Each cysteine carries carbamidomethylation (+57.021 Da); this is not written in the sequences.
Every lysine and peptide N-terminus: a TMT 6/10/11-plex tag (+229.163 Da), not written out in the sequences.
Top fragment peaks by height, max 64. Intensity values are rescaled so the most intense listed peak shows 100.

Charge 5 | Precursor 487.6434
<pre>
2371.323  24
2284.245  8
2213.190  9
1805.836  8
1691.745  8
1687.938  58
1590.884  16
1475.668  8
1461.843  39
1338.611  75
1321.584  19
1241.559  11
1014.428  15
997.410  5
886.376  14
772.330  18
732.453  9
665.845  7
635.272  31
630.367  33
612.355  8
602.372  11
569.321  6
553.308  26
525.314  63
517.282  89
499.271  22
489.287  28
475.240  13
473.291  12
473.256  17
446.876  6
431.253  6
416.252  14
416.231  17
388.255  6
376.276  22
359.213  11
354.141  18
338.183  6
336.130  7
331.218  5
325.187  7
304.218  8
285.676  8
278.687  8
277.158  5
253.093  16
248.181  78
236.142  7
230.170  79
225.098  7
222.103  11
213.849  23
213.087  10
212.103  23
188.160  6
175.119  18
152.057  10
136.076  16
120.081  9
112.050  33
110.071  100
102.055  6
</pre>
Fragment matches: 102.055: immonium E | 110.071: immonium H | 136.076: immonium Y | 175.119: y1 | 212.103: internal-PN | 225.098: internal-DH-CO | 230.170: whole tag | 253.093: internal-DH | 325.187: internal-PNI | 331.218: a1 | 336.130: internal-TDH-H2O | 338.183: y2 | 354.141: internal-TDH | 359.213: b1 | 416.231: b2 | 446.876: y10³⁺ | 475.240: y3 | 489.287: a3 | 499.271: b3-H2O | 517.282: b3 | 602.372: a4 | 612.355: b4-H2O | 630.367: b4 | 635.272: y4 | 772.330: y5 | 886.376: y6 | 997.410: y7-NH3 | 1014.428: y7 | 1241.559: y9 | 1321.584: y10-NH3 | 1338.611: y10 | 1475.668: y11 | 1691.745: y13
Sequence: EGTLITDHPNIQNHCHYR 0.99
Modified residues: only the fixed ones
Calculated monoisotopic mass: 2433.1811 Da
Mass error: -0.2 ppm
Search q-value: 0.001
Protein: Disintegrin and metalloproteinase domain-containing protein 9 (ADAM9, Q13443)
Location: 100-117
Species: Homo sapiens
Measured neutral mass: 2433.181 Da
Order not shown by the fragments: T6-D7, N10-I11

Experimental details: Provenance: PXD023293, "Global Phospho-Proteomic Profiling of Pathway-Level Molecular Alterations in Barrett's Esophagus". The specimen is from Homo sapiens. Conditions of this sample: material: esophageal biopsy; multiplexed: Barrett's esophagus, paired adjacent normal and non-Barrett's control biopsies. Digest: trypsin. Spectrometer: Q Exactive HF-X. Fragment m/z values are singly charged equivalents where a charge could be assigned, and as recorded otherwise.